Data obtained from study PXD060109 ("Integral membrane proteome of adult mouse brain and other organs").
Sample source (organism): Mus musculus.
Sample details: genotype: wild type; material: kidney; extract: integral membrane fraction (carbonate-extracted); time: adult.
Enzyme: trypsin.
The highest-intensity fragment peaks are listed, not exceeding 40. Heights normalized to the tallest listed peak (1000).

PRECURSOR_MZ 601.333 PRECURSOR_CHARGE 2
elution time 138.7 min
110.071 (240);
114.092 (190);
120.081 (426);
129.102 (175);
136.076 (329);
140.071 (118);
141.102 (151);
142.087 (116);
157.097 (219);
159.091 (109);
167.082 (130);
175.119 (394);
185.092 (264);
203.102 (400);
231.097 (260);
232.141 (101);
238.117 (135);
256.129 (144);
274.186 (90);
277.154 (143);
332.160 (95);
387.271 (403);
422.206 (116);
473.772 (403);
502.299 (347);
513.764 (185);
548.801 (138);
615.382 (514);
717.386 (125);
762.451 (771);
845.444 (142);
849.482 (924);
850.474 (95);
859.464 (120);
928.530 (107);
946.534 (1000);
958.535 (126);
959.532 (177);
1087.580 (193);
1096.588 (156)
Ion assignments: y_8 946.534 | y_7 849.482 | y_6 762.451 | y_5 615.382 | immonium F 120.081 | y_3 387.271 | y_8^2 473.772 | y_1 175.119 | y_4 502.299 | internal-PS 185.092 | internal-PS-28 157.097 | a_1 114.092 | b_2 256.129 | b_2-18 238.117 | internal-PS-18 167.082 | b_4-18 422.206 | b_1 142.087 | y_8-18 928.530 | internal-PSF 332.160 | y_2 274.186
Leading candidate: (+27.99)-LNPSFLDLVR
Confidence in the match: fairly high, 85%
PTMs: formylation on the N-terminus
Molecular formula: C55H88N14O16
Calculated monoisotopic mass: 1200.6503 Da
From protein: Solute carrier family 22 member 2 (Slc22a2, O70577)